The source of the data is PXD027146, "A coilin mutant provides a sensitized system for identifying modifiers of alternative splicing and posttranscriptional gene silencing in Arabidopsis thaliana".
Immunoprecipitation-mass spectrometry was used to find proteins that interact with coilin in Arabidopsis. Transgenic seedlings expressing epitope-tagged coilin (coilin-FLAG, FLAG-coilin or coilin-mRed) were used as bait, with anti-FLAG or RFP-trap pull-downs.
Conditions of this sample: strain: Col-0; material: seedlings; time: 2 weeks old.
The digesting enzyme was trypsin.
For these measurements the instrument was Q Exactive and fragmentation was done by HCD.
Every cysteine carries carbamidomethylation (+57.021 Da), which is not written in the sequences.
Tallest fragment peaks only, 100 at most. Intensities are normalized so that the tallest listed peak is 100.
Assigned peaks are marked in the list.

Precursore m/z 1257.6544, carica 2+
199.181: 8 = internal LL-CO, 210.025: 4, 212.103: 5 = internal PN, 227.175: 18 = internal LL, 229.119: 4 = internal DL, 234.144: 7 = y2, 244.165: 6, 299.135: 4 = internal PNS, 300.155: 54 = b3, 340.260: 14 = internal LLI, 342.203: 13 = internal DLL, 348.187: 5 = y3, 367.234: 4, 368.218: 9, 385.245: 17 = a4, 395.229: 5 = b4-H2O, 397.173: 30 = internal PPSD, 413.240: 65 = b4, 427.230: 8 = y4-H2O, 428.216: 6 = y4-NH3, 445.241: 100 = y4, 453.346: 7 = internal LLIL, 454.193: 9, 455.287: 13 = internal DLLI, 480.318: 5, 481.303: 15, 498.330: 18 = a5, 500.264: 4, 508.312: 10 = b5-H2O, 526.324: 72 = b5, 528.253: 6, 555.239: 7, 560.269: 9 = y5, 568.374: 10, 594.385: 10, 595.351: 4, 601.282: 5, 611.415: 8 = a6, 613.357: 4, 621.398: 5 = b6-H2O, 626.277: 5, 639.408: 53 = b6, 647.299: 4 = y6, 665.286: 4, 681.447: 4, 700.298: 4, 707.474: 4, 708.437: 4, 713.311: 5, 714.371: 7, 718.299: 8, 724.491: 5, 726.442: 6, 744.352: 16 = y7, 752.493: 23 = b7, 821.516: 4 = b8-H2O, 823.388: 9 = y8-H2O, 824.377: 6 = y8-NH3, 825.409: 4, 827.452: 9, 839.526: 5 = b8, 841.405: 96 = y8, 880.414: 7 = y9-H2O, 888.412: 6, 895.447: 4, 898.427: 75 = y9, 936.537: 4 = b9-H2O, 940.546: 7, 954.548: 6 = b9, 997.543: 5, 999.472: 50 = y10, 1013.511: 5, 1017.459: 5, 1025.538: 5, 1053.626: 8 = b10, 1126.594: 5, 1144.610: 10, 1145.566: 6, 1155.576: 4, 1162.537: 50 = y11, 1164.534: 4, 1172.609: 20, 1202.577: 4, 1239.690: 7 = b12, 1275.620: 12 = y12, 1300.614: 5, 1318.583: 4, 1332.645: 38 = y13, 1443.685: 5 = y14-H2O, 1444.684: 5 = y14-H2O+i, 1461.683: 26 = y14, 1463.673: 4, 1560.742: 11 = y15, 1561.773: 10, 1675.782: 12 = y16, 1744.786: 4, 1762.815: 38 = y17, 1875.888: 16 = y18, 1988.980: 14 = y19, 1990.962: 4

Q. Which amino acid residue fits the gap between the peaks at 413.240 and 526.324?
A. Gap: 113.084 | Match: leucine or isoleucine (L/I) | Residue mass: 113.084

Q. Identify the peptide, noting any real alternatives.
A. ADLLILLSDVEGLYTGPPSDPNSK 0.99

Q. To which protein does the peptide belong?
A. Delta-1-pyrroline-5-carboxylate synthase A (P5CSA, P54887), residues 189 to 212 (not unique: other genes encoding it, 3).

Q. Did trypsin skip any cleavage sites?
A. Count: 0.

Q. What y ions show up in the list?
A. y2, y3, y4, y5, y6, y7, y8, y9, y10, y11, y12, y13, y14, y15, y16, y17, y18 and y19.

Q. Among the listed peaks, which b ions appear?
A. b3, b4, b5, b6, b7, b8, b9, b10 and b12.